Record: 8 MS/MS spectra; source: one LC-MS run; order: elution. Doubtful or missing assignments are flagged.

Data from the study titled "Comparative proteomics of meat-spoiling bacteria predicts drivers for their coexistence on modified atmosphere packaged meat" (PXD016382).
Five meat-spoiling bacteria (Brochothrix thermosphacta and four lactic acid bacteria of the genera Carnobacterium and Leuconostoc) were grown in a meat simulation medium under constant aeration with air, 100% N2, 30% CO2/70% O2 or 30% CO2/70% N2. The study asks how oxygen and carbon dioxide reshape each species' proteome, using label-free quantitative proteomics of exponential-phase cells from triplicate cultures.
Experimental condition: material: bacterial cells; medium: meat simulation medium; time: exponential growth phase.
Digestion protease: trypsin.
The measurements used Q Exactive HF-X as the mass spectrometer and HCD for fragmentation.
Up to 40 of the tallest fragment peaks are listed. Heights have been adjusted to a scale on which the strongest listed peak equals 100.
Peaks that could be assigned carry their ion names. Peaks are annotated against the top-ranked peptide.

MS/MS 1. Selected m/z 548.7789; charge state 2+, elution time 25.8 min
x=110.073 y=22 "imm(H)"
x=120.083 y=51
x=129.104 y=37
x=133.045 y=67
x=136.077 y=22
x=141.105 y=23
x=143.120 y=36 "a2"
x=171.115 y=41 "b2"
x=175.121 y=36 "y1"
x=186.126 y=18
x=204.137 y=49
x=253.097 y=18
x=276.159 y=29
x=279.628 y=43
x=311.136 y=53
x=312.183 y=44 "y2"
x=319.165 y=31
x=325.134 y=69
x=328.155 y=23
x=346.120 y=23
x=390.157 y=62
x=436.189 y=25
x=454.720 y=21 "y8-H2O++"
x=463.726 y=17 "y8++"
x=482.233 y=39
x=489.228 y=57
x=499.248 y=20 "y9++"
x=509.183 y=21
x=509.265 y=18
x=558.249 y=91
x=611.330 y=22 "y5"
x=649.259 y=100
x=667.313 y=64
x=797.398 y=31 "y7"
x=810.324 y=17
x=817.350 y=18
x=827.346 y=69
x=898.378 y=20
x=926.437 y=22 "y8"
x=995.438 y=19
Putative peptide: VAEGEALDHR
Assignment confidence: 0.99
Mods: none | Cleavages seen: 6 of 9 | Source protein: L-lactate dehydrogenase (RAK27_01340, A0AAW9JLM7) | Organism: Carnobacterium maltaromaticum

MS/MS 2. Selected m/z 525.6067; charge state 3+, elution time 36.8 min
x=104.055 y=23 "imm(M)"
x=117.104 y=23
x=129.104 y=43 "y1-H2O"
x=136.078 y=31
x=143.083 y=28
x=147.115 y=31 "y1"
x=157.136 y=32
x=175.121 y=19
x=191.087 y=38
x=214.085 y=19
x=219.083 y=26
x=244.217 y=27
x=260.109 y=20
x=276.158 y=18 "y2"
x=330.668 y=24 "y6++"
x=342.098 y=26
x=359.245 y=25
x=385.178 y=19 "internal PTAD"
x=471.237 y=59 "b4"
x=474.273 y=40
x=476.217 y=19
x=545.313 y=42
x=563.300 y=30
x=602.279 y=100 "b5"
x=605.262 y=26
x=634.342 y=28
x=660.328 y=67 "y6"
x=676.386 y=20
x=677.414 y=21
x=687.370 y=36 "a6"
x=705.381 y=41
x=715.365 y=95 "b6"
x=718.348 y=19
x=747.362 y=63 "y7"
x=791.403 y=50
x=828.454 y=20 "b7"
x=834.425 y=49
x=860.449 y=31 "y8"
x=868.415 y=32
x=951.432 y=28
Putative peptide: RGQEMIISPTADEK
Assignment confidence: 0.99
Mods: none | Cleavages seen: 7 of 13 | Source protein: TrkA family potassium uptake protein (RAK27_16575, A0AAW9K6M1) | Organism: Carnobacterium maltaromaticum

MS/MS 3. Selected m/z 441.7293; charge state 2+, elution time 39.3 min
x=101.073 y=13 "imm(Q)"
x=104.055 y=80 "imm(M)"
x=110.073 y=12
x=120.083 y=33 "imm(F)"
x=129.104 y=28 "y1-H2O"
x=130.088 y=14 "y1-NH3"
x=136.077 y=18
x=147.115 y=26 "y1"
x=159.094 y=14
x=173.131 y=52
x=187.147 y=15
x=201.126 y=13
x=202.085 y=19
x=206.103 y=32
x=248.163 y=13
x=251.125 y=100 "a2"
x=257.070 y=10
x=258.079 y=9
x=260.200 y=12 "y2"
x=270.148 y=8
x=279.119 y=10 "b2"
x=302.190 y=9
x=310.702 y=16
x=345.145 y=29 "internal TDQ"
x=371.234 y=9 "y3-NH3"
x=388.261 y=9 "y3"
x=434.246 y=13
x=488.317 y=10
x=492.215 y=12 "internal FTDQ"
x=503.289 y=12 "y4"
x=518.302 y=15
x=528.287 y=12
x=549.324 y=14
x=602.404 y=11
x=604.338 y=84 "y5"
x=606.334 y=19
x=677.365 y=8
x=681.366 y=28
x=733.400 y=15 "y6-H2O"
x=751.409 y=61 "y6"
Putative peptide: MFTDQIK
Assignment confidence: 0.99
Mods: none | Cleavages seen: 6 of 6 | Source protein: NAD(P)-dependent oxidoreductase (RAK27_09395, A0AAW9K634) | Organism: Carnobacterium maltaromaticum

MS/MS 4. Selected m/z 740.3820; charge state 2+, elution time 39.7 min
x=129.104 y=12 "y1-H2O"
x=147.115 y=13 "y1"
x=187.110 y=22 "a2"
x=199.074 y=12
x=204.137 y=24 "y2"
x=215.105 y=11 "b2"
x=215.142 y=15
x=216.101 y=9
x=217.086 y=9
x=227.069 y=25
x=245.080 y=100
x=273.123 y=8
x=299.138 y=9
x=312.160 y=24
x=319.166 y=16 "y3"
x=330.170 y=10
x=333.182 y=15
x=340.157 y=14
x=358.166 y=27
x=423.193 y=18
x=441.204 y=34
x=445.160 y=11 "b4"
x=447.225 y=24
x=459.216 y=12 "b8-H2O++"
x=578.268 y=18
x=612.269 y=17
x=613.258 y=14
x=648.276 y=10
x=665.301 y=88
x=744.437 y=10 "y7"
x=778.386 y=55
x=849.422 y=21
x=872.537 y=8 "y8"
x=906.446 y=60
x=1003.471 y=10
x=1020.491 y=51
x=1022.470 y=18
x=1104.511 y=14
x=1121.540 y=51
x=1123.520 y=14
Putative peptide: DVDDYKAQIIDGK
Assignment confidence: 0.90
Mods: none | Cleavages seen: 7 of 12 | Source protein: BMP family protein (RAK27_06530, A0AAW9JUP6) | Organism: Carnobacterium maltaromaticum
Likely co-fragmented peptide: EDITNGAISMNGEK (2+), giving b2 at 245.080; y3 at 333.182; b3 at 358.166; y4 at 447.225; y5 at 578.268; y6 at 665.301; y7 at 778.386; y8 at 849.422; y9 at 906.446; y10 at 1020.491; y11 at 1121.540

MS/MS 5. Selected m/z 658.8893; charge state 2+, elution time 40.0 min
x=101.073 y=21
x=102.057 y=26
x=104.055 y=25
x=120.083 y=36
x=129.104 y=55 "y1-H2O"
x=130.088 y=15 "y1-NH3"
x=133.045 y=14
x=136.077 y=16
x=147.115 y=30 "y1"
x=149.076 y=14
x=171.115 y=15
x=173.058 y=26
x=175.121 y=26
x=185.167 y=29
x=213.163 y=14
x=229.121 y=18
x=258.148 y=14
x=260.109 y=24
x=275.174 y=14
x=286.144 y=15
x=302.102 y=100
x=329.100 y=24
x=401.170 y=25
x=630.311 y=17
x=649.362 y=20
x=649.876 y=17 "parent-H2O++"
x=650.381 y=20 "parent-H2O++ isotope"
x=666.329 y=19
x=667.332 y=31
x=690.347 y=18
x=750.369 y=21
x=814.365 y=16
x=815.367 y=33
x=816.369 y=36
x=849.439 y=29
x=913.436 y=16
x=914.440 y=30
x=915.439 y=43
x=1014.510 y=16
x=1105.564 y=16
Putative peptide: RLELQLTQSTK
Assignment confidence: 0.60

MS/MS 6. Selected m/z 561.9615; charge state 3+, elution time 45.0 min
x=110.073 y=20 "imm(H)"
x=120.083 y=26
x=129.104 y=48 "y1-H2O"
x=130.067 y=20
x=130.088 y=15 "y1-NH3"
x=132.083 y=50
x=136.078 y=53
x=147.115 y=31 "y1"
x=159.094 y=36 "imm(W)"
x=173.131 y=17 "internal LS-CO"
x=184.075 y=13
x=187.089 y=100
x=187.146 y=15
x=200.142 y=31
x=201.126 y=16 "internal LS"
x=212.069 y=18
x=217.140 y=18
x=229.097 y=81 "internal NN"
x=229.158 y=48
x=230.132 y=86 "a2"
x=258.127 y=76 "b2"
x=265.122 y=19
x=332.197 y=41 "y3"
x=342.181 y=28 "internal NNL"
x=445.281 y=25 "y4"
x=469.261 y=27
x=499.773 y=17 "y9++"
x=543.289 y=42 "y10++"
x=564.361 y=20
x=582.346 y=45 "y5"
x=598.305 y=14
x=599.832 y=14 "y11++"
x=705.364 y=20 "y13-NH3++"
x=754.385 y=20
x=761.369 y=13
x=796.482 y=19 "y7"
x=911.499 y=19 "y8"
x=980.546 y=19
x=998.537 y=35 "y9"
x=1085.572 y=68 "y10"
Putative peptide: AWNNLSSDTIHIGQK
Assignment confidence: 0.99
Mods: none | Cleavages seen: 10 of 14 | Source protein: Peptidoglycan hydrolase (RAK27_15350, A0AAW9KA68) | Organism: Carnobacterium maltaromaticum

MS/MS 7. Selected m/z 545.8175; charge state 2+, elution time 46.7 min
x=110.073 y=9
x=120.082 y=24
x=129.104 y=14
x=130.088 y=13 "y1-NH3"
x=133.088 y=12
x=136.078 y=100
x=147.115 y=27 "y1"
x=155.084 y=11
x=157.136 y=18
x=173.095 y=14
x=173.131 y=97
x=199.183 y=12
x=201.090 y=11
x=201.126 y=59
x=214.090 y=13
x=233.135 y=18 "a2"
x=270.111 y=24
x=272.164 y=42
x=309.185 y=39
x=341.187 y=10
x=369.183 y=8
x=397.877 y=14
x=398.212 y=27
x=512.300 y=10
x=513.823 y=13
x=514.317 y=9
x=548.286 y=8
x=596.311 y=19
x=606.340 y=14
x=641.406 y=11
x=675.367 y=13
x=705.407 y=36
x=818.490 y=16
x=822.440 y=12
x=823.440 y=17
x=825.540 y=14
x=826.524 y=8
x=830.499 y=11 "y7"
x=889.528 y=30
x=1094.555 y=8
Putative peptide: M[Oxidation]IDLKDIVK
Assignment confidence: 0.90
Mods: oxidation on M1 | Cleavages seen: 2 of 8

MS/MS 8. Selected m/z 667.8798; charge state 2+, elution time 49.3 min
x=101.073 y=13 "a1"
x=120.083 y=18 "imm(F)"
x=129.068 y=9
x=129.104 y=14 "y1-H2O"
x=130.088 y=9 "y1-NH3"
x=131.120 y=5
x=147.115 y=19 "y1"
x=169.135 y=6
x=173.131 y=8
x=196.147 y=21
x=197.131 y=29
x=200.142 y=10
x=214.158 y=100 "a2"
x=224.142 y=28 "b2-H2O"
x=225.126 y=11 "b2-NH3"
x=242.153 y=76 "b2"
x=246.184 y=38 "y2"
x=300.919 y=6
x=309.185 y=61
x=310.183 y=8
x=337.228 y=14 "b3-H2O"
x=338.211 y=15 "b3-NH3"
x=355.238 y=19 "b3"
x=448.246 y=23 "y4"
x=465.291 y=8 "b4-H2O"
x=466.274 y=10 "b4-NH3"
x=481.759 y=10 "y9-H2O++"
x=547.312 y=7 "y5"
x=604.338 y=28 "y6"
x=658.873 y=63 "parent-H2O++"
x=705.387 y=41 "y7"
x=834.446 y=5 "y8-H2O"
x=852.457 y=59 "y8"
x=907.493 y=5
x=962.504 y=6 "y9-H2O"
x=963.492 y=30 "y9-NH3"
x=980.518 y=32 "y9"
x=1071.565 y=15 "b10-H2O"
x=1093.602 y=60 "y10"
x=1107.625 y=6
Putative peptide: QIIQFTGVSDVK
Assignment confidence: 0.99
Mods: none | Cleavages seen: 9 of 11 | Source protein: Aspartyl/glutamyl-tRNA(Asn/Gln) amidotransferase subunit B (gatB, A0AAW9JTS0) | Organism: Carnobacterium maltaromaticum